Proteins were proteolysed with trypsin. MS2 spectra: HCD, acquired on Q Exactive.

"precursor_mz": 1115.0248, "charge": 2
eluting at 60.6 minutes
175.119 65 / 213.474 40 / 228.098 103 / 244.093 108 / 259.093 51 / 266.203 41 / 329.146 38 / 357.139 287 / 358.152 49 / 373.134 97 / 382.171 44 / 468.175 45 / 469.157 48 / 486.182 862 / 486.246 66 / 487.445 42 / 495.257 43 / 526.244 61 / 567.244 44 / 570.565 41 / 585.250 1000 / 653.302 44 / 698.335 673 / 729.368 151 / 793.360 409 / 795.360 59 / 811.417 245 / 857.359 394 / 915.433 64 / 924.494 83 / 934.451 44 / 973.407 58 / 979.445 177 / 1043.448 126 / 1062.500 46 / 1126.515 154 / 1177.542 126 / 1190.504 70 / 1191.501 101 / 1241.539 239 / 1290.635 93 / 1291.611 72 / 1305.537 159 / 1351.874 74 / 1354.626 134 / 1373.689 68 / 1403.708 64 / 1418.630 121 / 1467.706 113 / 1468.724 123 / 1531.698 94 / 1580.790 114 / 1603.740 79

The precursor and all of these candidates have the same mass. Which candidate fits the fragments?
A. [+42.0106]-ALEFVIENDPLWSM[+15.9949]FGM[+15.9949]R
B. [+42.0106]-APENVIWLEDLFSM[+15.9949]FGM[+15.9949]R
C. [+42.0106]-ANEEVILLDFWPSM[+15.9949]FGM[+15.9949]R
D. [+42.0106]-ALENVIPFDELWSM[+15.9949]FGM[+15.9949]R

[+42.0106]-ANEEVILLDFWPSM[+15.9949]FGM[+15.9949]R, choice C. b and y ions matched to peaks: 2 for A, 2 for B, 15 for C and 2 for D.

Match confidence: secure, 99%
Assignments:
585.250,b5
486.182,b4
698.335,b6
793.360,y7-CH4SO
857.359,y7
357.139,b3
811.417,b7
1241.539,y10-CH4SO
979.445,y8-CH4SO
1305.537,y10
1126.515,y9-CH4SO
1354.626,y11-CH4SO
1043.448,y8
1418.630,y11
1580.790,y13-CH4SO
1467.706,y12-CH4SO
244.093,int(NE)
228.098,b2
1191.501,y9 isotope
373.134,int(NEE)
1531.698,y12
924.494,b8
1190.504,y9
175.119,y1
526.244,y4
259.093,int(EE)
469.157,b4-NH3
468.175,b4-H2O
567.244,b5-H2O
329.146,a3